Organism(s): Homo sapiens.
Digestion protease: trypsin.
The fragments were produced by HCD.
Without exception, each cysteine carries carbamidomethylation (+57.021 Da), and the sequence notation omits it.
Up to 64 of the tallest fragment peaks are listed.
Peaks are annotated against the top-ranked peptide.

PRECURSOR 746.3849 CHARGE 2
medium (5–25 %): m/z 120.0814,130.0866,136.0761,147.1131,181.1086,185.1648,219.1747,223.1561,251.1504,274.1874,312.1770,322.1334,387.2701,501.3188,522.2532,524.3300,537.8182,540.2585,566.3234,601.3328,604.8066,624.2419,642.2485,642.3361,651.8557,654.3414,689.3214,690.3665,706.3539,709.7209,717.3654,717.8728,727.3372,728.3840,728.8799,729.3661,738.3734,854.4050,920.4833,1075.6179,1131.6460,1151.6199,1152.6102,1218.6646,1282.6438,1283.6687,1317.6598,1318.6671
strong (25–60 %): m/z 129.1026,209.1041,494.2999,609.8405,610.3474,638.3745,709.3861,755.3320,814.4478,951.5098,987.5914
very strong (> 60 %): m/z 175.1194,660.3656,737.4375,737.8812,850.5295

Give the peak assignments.
175.1194 is y1, 223.1561 is HI-28 internal, 251.1504 is HI internal, 274.1874 is y2, 387.2701 is y3, 494.2999 is y8^2+, 524.3300 is y4, 537.8182 is y9^2+, 566.3234 is y10^2+, 601.3328 is y11-17^2+, 609.8405 is y11^2+, 610.3474 is y11^2+ 13C, 624.2419 is b7-18, 638.3745 is y5, 642.2485 is b7, 651.8557 is y12-17^2+, 660.3656 is y12^2+, 717.8728 is y13^2+, 727.3372 is a8, 737.4375 is y6, 737.8812 is parent-17^2+, 755.3320 is b8, 850.5295 is y7, 854.4050 is b9, 987.5914 is y8, 1131.6460 is y10, 1218.6646 is y11, 1317.6598 is b13, 1318.6671 is b13 13C

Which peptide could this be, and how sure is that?
- GN[+0.9840]TSGSHIVNHLVR	0.99

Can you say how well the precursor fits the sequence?
Calculated m/z: 746.3868; error: -2.5 ppm.

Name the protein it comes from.
Regulator of nonsense transcripts 1 (UPF1, Q92900), residues 149 to 162.